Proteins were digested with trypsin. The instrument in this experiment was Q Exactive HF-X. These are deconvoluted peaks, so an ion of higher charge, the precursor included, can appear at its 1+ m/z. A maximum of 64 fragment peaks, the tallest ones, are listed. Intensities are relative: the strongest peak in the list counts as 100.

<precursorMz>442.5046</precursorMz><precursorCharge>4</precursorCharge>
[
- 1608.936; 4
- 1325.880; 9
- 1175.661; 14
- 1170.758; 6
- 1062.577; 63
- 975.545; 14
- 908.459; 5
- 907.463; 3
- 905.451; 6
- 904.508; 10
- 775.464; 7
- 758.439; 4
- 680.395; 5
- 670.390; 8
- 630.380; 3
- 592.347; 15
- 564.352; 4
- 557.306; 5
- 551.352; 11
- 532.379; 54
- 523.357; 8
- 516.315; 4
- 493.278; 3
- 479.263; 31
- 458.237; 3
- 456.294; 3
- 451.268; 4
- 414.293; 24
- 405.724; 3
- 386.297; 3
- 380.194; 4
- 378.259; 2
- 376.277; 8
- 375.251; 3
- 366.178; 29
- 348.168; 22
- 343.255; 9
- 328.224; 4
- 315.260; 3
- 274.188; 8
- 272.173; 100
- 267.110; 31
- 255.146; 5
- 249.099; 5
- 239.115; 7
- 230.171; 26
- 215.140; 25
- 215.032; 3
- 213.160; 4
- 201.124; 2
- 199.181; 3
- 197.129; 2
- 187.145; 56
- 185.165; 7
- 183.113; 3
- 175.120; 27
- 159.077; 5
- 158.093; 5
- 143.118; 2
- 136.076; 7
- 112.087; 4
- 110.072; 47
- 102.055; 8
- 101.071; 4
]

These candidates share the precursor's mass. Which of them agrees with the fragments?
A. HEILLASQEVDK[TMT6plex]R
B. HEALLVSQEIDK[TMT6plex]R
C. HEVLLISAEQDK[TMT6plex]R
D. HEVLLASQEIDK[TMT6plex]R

Chosen: C (HEVLLISAEQDK[TMT6plex]R).

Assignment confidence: secure
Identified fragments: y7 (1062.577), y2 (532.379), immonium H (110.072), b2 (267.110), b4 (479.263), b3 (366.178), y1 (175.120), tag ion (230.171), b3-H2O (348.168), b5 (592.347), y6 (975.545), y8 (1175.661), y5 (904.508), immonium E (102.055), y4 (775.464), a2 (239.115), internal-VL-CO (185.165), y1-NH3 (158.093), b2-H2O (249.099), internal-SA (159.077), a4 (451.268), a5 (564.352), immonium R-NH3 (112.087), y4-NH3 (758.439), internal-VL (213.160), immonium Q (101.071), y3-NH3 (630.380), internal-IS-H2O (183.113), internal-IS (201.124)